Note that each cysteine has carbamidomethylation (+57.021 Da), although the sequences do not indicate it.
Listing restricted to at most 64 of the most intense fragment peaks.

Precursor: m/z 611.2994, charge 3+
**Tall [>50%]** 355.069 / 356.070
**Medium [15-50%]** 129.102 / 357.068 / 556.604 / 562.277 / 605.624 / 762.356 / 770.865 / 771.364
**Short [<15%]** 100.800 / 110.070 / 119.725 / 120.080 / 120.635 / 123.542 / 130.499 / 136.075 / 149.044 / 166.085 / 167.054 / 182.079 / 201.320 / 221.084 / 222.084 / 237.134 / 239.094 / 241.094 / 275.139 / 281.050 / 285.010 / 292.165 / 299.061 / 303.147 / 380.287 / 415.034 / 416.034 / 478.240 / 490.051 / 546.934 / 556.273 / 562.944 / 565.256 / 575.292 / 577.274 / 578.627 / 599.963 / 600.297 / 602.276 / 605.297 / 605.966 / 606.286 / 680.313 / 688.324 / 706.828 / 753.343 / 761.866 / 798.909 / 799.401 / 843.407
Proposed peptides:
1. YKQEGRDHDKSKGHF (99%)
Elemental formula: C79H118N26O25
Calculated mass: 1830.8761 Da
Precursor error: +0.1 ppm
Share of listed intensity explained: 26%
Cleavages seen: 9 of 14
Observed mass: 1830.876 Da
Peptide ends: one end was not made by the enzyme
Residues whose order the peaks leave open: Y1-K2, R6-D7, H8-D9, S11-G13
Fragment assignments: 771.364 y13++ isotope, 770.865 y13++, 605.624 parent-NH3+++, 762.356 y13-NH3++, 136.075 imm Y, 605.297 parent-H2O+++, 292.165 b2, 706.828 y12++, 565.256 b9++, 478.240 y8++, 606.286 b5, 761.866 y13-H2O++, 303.147 y2, 275.139 b4++, 110.070 imm H, 575.292 y5, 166.085 y1, 120.080 imm F

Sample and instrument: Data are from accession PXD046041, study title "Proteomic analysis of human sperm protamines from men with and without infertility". The sample was sourced from Homo sapiens. Sample details: material: sperm; extract: acid-extracted protamines, gel bands of protamine 1 and 2. The digesting enzyme was chymotrypsin. The spectra were recorded on Orbitrap Fusion Lumos.